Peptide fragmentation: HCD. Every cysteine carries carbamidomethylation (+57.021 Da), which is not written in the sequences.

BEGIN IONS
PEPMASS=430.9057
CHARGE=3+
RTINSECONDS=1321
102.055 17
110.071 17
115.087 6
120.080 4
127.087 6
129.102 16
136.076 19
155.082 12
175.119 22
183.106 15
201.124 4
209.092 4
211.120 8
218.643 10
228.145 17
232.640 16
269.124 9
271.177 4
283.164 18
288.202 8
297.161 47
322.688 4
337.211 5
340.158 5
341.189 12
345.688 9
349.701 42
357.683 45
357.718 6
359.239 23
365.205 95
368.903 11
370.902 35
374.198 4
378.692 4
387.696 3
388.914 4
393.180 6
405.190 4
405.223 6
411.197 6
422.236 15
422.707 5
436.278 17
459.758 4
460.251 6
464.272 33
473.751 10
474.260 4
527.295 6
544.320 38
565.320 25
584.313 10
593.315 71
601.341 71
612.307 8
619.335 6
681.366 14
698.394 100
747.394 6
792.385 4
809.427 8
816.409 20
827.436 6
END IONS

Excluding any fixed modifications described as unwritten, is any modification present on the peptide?
No, none.

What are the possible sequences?
ARHVEPGNAAIR
Estimated confidence: near certain, 99%

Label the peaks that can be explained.
102.055 (Imm-E), 110.071 (Imm-H), 127.087 (int. PG-CO), 155.082 (int. PG), 175.119 (y1+), 183.106 (b3++), 211.120 (b2-NH3+), 228.145 (b2+), 232.640 (b4++), 269.124 (int. PGN), 271.177 (y2-NH3+), 288.202 (y2+), 297.161 (b5++), 337.211 (a3+), 341.189 (y7-NH3++), 345.688 (b6++), 349.701 (y7++), 359.239 (y3+), 365.205 (b3+), 374.198 (b7++), 411.197 (int. PGNAA), 422.707 (b8-NH3++), 436.278 (a4+), 464.272 (b4+), 527.295 (y5-NH3+), 544.320 (y5+), 565.320 (a5+), 584.313 (y6-NH3+), 593.315 (b5+), 601.341 (y6+), 681.366 (y7-NH3+), 698.394 (y7+), 747.394 (b7+), 809.427 (y8-H2O+), 827.436 (y8+)

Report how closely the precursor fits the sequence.
Calculated m/z: 430.9057; error: 0.0 ppm.

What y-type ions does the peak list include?
y1, y2, y3, y5, y6, y7 and y8.

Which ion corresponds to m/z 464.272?
Ion b4+ is the peak at m/z 464.272: the first 4 residues (ARHV), charge 1+.